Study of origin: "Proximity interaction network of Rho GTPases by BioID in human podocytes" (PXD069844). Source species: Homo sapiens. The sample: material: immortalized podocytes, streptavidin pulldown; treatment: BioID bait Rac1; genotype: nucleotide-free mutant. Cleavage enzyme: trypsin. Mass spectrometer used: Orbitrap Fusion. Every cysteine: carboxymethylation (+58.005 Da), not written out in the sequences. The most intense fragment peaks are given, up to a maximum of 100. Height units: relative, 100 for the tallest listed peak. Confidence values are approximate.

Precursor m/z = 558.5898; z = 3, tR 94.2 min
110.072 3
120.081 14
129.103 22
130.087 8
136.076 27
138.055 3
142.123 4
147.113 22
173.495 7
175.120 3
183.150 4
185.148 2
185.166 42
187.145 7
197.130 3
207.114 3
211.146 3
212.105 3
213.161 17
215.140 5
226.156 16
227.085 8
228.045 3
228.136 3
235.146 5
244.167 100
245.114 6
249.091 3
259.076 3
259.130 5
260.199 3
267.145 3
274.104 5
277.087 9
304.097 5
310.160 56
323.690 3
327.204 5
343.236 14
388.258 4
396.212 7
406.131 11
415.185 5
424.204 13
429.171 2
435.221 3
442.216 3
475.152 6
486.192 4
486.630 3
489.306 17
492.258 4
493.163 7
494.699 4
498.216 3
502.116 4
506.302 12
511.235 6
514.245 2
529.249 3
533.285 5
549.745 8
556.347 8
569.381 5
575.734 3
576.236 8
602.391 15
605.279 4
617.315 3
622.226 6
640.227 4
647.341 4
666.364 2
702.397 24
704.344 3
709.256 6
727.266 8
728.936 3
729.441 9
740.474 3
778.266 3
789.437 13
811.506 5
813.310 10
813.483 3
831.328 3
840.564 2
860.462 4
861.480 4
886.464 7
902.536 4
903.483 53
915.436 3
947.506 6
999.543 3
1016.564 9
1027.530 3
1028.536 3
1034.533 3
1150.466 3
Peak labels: 147.113 is y1, 244.167 is y2, 343.236 is y3, 506.302 is y4, 860.462 is y5, 947.506 is y6, 1034.533 is y7, 277.087 is b2, 406.131 is b3, 493.163 is b4, 640.227 is b5, 727.266 is b6, 129.103 is y1-H2O, 130.087 is y1-NH3, 226.156 is y2-H2O, 259.076 is b2-H2O, 475.152 is b4-H2O, 576.236 is b5-CH4SO, 622.226 is b5-H2O, 709.256 is b6-H2O, 1150.466 is b8-H2O, 575.734 is b8-H2O++, 249.091 is a2, 511.235 is SSK[+226.0776]-H2O internal, 529.249 is SSK[+226.0776] internal, 605.279 is SK[+226.0776]Y internal, 617.315 is K[+226.0776]YV internal, 704.344 is SK[+226.0776]YV internal, 120.081 is imm. F, 136.076 is imm. Y
Hits:
1. M[+15.9949]EESFSSK[+226.0776]YVPK, probability 0.90
Elemental formula: C74H112N16O24S2
Monoisotopic mass: 1672.7477 Da
Precursor mass error: -0.1 ppm
Bonds covered: 10 of 11
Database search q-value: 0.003
Protein: Lamina-associated polypeptide 2, isoforms beta/gamma (TMPO, P42167)
Residues: 382-393
Taxon: Homo sapiens
Neutral mass: 1672.748 Da